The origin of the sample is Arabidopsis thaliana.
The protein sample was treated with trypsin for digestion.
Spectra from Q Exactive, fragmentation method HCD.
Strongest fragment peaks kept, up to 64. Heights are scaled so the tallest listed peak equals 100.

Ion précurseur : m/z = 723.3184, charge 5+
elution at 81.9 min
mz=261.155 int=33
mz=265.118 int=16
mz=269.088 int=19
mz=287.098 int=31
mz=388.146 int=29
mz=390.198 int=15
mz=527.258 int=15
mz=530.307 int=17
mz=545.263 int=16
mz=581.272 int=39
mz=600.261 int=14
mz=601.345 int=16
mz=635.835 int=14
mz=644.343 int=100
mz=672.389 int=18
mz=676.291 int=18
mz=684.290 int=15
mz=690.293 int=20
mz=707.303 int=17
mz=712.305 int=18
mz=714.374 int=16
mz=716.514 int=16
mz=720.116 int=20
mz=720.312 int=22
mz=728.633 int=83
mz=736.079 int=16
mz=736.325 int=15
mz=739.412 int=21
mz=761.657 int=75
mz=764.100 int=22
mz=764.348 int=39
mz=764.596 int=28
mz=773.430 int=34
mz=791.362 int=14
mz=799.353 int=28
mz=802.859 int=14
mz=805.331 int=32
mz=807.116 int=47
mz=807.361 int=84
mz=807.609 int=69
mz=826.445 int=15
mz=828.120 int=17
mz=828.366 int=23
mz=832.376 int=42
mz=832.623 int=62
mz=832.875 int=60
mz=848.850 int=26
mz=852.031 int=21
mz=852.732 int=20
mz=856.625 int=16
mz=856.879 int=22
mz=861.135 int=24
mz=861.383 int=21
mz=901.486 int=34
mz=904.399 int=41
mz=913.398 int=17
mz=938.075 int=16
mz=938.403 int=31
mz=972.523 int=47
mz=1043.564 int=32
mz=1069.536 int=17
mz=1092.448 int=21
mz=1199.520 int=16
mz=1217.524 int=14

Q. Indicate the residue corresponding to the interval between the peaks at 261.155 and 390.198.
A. The gap comes to 129.043. The residue that fits is glutamate (E), residue mass 129.043.

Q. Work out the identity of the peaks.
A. {"y19+++": 728.633, "y20+++": 761.657, "y8+": 904.399, "b15-NH3++": 764.348, "y10++": 581.272, "y2+": 261.155, "y7+": 805.331, "y25+++ isotope": 938.403, "b3+": 287.098, "b4+": 388.146, "y21+++": 799.353, "y15++": 848.850, "b16-H2O++": 828.366, "y19++": 1092.448, "y18+++": 690.293, "b3-H2O+": 269.088, "y12++": 712.305, "y6+": 676.291, "y25+++": 938.075, "b12-H2O+": 1199.520, "y3+": 390.198, "b12+": 1217.524, "b12-H2O++": 600.261}

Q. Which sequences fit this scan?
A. DGNTGDIKEEGTLVDEDKGTDM[Oxidation]DEKVENGDENK [99%]

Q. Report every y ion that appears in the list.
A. y2, y3, y6, y7, y8, y10, y12, y15, y18, y19, y20, y21 and y25.

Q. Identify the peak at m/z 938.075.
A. The identity of the m/z 938.075 peak is y25+++: the last 25 residues (EEGTLVDEDKGTDMDEKVENGDENK), charge 3+.

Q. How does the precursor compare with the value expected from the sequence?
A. The m/z calculates to 723.3181, so the error is +0.4 ppm.